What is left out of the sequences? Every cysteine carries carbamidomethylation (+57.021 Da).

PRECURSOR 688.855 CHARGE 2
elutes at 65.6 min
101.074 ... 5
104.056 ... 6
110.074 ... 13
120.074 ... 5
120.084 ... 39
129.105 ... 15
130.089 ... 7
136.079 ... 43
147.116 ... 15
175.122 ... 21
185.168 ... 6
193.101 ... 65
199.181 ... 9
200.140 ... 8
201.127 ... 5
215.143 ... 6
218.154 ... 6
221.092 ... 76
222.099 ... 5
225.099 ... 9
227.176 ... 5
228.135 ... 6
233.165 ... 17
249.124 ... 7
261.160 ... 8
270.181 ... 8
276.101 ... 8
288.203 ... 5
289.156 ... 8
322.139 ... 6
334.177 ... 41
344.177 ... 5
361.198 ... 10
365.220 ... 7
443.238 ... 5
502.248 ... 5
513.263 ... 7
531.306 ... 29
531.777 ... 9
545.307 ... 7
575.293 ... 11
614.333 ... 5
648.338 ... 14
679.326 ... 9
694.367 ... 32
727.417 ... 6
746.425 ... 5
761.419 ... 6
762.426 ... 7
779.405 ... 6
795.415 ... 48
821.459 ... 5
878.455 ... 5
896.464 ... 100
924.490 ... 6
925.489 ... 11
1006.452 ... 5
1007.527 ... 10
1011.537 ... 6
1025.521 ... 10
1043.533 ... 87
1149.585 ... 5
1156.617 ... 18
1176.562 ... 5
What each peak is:
y2 +WR: 361.198
y4 +GL: 531.306
y5 +Y: 694.367
y6 +T: 795.415
y7 +T: 896.464
y8 +F: 1043.533
y9 +L: 1156.617
b2 +GY: 221.092
b3 +L: 334.177
y7-H2O: 878.455
y8-H2O: 1025.521
y8-H2O²⁺: 513.263
int(LF-CO): 233.165
int(FT): 249.124
int(LF): 261.160
int(TYG): 322.139
b2 13C: 222.099
Suggested sequence: GYLFTTYGLWR (0.99)
Chemical formula: C68H93N15O16 | Intensity explained: 51% | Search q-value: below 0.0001 | Measured neutral mass: 1375.695 Da

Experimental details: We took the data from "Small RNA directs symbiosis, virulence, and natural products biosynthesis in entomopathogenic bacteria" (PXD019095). The biological source of the sample is Photorhabdus laumondii. Cleaved with trypsin. The peptides were measured on Q Exactive.